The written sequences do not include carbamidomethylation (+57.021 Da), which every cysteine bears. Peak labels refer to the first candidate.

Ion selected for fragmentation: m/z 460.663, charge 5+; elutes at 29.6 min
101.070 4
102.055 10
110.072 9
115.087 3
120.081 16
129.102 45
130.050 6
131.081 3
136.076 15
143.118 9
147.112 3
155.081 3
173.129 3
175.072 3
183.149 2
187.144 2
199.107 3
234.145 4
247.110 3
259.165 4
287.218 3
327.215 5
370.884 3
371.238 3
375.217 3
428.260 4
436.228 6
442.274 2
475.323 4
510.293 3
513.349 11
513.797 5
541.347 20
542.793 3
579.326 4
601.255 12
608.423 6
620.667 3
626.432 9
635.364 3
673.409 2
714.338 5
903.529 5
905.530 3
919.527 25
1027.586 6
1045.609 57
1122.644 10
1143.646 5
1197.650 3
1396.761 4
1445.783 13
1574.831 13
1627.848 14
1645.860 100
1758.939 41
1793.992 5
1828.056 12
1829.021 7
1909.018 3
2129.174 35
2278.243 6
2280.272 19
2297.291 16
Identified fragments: {"immonium Q": 101.070, "immonium E": 102.055, "a2": 143.118, "internal SS": 175.072, "b3": 327.215, "internal RLT": 371.238, "a5": 513.349, "b5": 541.347, "y17^3": 620.667, "y10-H2O": 1027.586, "y10": 1045.609, "b10-NH3": 1122.644, "y13": 1445.783, "y14": 1574.831, "y15-H2O": 1627.848, "y15": 1645.860, "y16": 1758.939, "y19": 2129.174}
Likeliest peptide: GIRLTIAEERDKRLAAKQSSG
Match confidence: strong
Elemental formula: C96H171N33O32; Monoisotopic mass: 2298.2768 Da; Bonds covered: 8 of 20; Protein match: Small ribosomal subunit protein eS4 (Rps4x, P62702); Position in protein: 243-263; Organism: Mus musculus; Observed mass: 2298.279 Da

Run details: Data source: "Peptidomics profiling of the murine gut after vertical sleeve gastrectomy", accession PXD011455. Species: Mus musculus. The sample: extract: 80% acetonitrile supernatant, HLB solid phase extraction, reduced and alkylated peptides. Digestion enzyme: none used. Instrument of acquisition: Q Exactive.